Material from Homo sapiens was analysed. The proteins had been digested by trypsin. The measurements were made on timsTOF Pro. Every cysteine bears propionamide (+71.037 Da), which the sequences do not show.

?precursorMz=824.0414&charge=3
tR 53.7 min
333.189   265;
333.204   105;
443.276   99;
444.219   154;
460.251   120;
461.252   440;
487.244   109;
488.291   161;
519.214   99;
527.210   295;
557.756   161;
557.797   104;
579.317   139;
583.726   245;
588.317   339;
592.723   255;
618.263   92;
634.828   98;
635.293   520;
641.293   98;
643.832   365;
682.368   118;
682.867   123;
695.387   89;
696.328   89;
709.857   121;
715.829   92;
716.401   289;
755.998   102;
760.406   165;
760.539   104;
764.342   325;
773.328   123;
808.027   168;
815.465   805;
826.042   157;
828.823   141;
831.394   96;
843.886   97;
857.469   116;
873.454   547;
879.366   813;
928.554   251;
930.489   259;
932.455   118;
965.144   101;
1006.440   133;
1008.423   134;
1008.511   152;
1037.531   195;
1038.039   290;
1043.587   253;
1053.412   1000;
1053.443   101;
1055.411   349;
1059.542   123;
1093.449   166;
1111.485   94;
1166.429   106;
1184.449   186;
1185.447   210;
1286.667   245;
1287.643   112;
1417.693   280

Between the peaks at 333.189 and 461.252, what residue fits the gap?
The spacing of 128.063 matches glutamine (Q), whose residue mass is 128.059.

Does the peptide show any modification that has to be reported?
Negative.

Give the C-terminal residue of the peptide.
Arginine, symbol R.

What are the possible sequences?
VEVKPYVLDDQMCDECQGTR
Certainty: confident, 99%

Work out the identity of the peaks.
333.189 (y3); 444.219 (y4-NH3); 461.252 (y4); 488.291 (internal-VKPY); 527.210 (y8²⁺); 583.726 (y9-H2O²⁺); 592.723 (y9²⁺); 618.263 (y5-NH3); 634.828 (b11-H2O²⁺); 635.293 (y5); 643.832 (b11²⁺); 716.401 (b6); 764.342 (y6); 815.465 (b7); 879.366 (y7); 928.554 (b8); 1043.587 (b9); 1053.412 (y8); 1166.429 (y9-H2O); 1184.449 (y9); 1185.447 (y9 M+1); 1286.667 (b11); 1417.693 (b12)

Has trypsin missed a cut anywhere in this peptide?
Zero missed sites.

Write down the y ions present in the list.
y3, y4, y5, y6, y7, y8 and y9.

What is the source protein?
Cytoplasmic polyadenylation element-binding protein 3 (CPEB3, Q8NE35), residues 624 to 643.

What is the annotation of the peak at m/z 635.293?
m/z 635.293, ion y5, the last 5 residues (CQGTR), charge 1+.